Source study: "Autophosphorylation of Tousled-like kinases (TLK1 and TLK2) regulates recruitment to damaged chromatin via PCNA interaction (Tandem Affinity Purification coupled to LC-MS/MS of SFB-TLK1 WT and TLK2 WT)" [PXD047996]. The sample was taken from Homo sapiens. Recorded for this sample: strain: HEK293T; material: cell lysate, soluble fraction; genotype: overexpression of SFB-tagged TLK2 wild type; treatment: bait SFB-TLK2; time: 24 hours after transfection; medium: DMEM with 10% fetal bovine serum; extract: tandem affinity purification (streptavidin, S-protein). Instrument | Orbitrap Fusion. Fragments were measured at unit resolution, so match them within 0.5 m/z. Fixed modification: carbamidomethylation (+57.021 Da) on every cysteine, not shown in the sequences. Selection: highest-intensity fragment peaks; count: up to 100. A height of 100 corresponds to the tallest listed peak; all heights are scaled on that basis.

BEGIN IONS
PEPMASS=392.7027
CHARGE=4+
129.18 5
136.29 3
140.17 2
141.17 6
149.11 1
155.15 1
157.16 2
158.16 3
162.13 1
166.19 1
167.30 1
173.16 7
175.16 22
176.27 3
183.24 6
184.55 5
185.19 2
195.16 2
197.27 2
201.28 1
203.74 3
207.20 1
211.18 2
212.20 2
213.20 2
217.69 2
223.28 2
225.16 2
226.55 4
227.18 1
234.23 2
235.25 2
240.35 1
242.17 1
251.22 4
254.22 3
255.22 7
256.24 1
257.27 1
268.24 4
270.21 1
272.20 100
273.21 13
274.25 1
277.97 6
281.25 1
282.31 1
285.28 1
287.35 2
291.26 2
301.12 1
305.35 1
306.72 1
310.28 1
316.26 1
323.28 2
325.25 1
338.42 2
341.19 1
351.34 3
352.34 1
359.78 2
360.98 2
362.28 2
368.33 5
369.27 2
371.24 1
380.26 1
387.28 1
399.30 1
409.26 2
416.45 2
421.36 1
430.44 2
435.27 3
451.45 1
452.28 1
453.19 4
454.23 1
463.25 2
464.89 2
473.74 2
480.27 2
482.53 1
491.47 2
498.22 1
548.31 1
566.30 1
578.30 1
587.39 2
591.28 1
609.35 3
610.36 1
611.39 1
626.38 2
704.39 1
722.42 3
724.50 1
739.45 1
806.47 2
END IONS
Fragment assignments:
ion	m/z
y1 +R	175.16
y2 +P	272.20
y3 +T[Phospho]	453.19
y4 +R	609.35
y5 +L	722.42
b9(2+)	480.27
y1-NH3	158.16
y2-H2O	254.22
y2-NH3	255.22
y3-H2O	435.27
a3	291.26
y3+i	454.23
y4+i	610.36
Sequences that fit:
1. FNGRSGVQLRT[Phospho]PR, probability 98%
Modifications: phosphorylation on T11
Calculated monoisotopic mass: 1566.7780 Da
Precursor error: +2.3 ppm
Intensity explained: 45%
From protein: Laminin subunit alpha-5 (LAMA5, O15230)
Residues: 2739-2751
Protein's organism: Homo sapiens
Observed mass: 1566.782 Da
Order not fixed by the main ion series: F1-Q8